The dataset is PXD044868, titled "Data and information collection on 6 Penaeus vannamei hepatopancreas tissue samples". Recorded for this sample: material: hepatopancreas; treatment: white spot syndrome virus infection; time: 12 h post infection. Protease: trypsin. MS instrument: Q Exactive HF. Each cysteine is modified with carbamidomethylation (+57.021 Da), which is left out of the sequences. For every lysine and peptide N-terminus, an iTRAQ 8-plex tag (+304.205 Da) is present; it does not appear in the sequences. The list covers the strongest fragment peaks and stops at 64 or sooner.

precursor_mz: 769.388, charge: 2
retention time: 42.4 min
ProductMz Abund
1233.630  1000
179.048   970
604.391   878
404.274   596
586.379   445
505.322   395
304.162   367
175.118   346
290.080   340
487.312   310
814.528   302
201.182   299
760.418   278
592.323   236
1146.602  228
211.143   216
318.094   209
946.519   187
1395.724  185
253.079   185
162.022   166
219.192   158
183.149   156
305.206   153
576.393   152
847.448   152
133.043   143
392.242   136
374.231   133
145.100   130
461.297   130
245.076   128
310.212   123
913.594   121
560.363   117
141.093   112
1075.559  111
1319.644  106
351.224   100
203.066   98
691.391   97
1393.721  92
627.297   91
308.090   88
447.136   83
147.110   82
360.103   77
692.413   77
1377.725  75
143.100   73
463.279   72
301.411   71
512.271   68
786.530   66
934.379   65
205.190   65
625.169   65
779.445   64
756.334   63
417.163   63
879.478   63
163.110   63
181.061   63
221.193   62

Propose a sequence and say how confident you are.
VTVPIVSDDEC (confidence 99%)

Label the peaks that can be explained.
133.043 (C(cam) immonium), 179.048 (y1), 290.080 (y2-H2O), 308.090 (y2), 310.212 (internal VPI), 360.103 (internal DDE), 404.274 (b1), 487.312 (b2-H2O), 505.322 (b2), 512.271 (internal PIVSD), 576.393 (a3), 586.379 (b3-H2O), 604.391 (b3), 625.169 (y5), 627.297 (internal PIVSDD), 786.530 (a5), 814.528 (b5), 913.594 (b6), 934.379 (y8)